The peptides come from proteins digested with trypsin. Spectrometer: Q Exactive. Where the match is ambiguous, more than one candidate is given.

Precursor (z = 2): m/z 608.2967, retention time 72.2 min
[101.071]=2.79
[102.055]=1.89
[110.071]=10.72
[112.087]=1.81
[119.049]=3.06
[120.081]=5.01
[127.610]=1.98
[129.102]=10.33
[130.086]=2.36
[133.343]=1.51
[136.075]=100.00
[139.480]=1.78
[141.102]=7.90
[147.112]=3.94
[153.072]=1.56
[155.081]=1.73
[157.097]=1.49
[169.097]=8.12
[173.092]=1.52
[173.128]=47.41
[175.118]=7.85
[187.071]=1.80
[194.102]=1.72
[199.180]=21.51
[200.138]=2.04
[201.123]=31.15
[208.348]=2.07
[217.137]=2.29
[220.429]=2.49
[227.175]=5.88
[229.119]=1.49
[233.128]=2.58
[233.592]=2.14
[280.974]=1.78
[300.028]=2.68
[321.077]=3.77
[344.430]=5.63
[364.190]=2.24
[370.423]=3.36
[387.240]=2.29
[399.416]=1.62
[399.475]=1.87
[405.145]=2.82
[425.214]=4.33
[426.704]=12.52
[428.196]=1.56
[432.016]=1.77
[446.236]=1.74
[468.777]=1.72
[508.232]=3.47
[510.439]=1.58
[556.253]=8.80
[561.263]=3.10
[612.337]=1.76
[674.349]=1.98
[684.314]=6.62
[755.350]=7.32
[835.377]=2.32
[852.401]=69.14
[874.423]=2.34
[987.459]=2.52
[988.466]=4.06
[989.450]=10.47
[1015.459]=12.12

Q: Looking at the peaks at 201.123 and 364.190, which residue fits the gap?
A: Difference 163.067, in line with tyrosine (Y) (residue mass 163.063).

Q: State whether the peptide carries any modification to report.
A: The answer is no.

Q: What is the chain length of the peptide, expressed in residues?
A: 10 residues.

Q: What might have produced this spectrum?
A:
1) SLYPAQMYSR: 0.99

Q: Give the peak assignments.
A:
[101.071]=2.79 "imm. Q"
[102.055]=1.89 "?"
[110.071]=10.72 "?"
[112.087]=1.81 "imm. R-NH3"
[119.049]=3.06 "?"
[120.081]=5.01 "?"
[127.610]=1.98 "?"
[129.102]=10.33 "?"
[130.086]=2.36 "?"
[133.343]=1.51 "?"
[136.075]=100.00 "imm. Y"
[139.480]=1.78 "?"
[141.102]=7.90 "int PA-CO"
[147.112]=3.94 "?"
[153.072]=1.56 "?"
[155.081]=1.73 "?"
[157.097]=1.49 "?"
[169.097]=8.12 "int PA"
[173.092]=1.52 "?"
[173.128]=47.41 "a2"
[175.118]=7.85 "y1"
[187.071]=1.80 "?"
[194.102]=1.72 "?"
[199.180]=21.51 "?"
[200.138]=2.04 "?"
[201.123]=31.15 "b2"
[208.348]=2.07 "?"
[217.137]=2.29 "?"
[220.429]=2.49 "?"
[227.175]=5.88 "?"
[229.119]=1.49 "?"
[233.128]=2.58 "?"
[233.592]=2.14 "?"
[280.974]=1.78 "?"
[300.028]=2.68 "?"
[321.077]=3.77 "?"
[344.430]=5.63 "?"
[364.190]=2.24 "b3"
[370.423]=3.36 "?"
[387.240]=2.29 "?"
[399.416]=1.62 "?"
[399.475]=1.87 "?"
[405.145]=2.82 "?"
[425.214]=4.33 "y3"
[426.704]=12.52 "y7 2+"
[428.196]=1.56 "int PAQM"
[432.016]=1.77 "?"
[446.236]=1.74 "?"
[468.777]=1.72 "?"
[508.232]=3.47 "y8 2+"
[510.439]=1.58 "?"
[556.253]=8.80 "y4"
[561.263]=3.10 "?"
[612.337]=1.76 "?"
[674.349]=1.98 "?"
[684.314]=6.62 "y5"
[755.350]=7.32 "y6"
[835.377]=2.32 "y7-NH3"
[852.401]=69.14 "y7"
[874.423]=2.34 "?"
[987.459]=2.52 "?"
[988.466]=4.06 "?"
[989.450]=10.47 "?"
[1015.459]=12.12 "y8"

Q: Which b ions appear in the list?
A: b2 and b3.

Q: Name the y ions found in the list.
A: y1, y3, y4, y5, y6, y7 and y8.

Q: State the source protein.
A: DNA polymerase (2, P03680, Bacillus phage), residues 252 to 261.

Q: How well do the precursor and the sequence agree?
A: That is an error of +2.8 ppm, since the calculated m/z is 608.2950.